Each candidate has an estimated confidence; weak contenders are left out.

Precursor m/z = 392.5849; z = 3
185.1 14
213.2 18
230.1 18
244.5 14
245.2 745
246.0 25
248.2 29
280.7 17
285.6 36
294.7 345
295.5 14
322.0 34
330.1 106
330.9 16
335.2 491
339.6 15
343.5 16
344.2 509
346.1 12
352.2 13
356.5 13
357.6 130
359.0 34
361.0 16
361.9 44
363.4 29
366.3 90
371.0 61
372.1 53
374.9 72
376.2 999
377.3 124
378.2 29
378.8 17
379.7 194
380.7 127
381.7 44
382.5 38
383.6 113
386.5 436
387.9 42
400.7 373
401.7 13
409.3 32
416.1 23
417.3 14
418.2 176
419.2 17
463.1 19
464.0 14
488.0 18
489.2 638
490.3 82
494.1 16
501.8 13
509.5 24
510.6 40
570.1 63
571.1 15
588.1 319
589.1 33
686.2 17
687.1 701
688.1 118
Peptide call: (tmt)-TGAEVLK(tmt) (favoured, 75%)
Observed mass: 1174.733 Da
Explained peaks: 376.2 y1 | 245.2 y2++ | 687.1 b5 | 489.2 y2 | 344.2 b5++ | 335.2 b5-H2O++ | 386.5 parent-H2O+++ | 400.7 b6++ | 294.7 b4++ | 588.1 b4 or y3 | 377.3 y1 isotope | 688.1 b5 isotope | 490.3 y2 isotope

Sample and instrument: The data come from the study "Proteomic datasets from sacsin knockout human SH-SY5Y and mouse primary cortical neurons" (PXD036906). Origin (species): Mus musculus. Cleavage enzyme: trypsin. These are CID spectra. Fragment tolerance: 0.5 m/z.